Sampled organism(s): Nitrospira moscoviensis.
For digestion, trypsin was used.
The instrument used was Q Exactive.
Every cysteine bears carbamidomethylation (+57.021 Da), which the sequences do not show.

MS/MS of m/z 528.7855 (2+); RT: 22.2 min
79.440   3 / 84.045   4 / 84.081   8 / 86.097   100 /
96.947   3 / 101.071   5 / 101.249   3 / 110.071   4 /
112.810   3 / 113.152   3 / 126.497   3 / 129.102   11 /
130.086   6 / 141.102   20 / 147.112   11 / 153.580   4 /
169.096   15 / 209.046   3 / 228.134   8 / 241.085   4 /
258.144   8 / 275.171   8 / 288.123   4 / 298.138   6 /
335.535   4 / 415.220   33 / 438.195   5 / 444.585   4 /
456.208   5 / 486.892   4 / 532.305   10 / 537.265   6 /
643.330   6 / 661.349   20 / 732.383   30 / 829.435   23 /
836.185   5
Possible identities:
1. GGLPAEGTVQK (confidence 99%)
Modifications: none
Theoretical neutral mass: 1055.5611 Da
Error: -4.4 ppm
Intensity explained: 84%
Backbone bonds with an ion: 6 of 10
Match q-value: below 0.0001
Source protein: DUF3592 domain-containing protein (NITMOv2_1064, A0A0K2G981)
Marked peaks:
79.440   3 unassigned / 84.045   4 imm(E-H2O) / 84.081   8 imm(K-NH3) / 86.097   100 imm(L/I) /
96.947   3 unassigned / 101.071   5 imm(Q) / 101.249   3 unassigned / 110.071   4 unassigned /
112.810   3 unassigned / 113.152   3 unassigned / 126.497   3 unassigned / 129.102   11 y1-H2O /
130.086   6 y1-NH3 / 141.102   20 int(PA-CO) / 147.112   11 y1 / 153.580   4 unassigned /
169.096   15 int(PA) / 209.046   3 unassigned / 228.134   8 b3 / 241.085   4 unassigned /
258.144   8 y2-NH3 / 275.171   8 y2 / 288.123   4 unassigned / 298.138   6 int(PAE) /
335.535   4 unassigned / 415.220   33 y8(2+) / 438.195   5 unassigned / 444.585   4 unassigned /
456.208   5 int(PAEGT) / 486.892   4 unassigned / 532.305   10 y5 / 537.265   6 unassigned /
643.330   6 y6-H2O / 661.349   20 y6 / 732.383   30 y7 / 829.435   23 y8 /
836.185   5 unassigned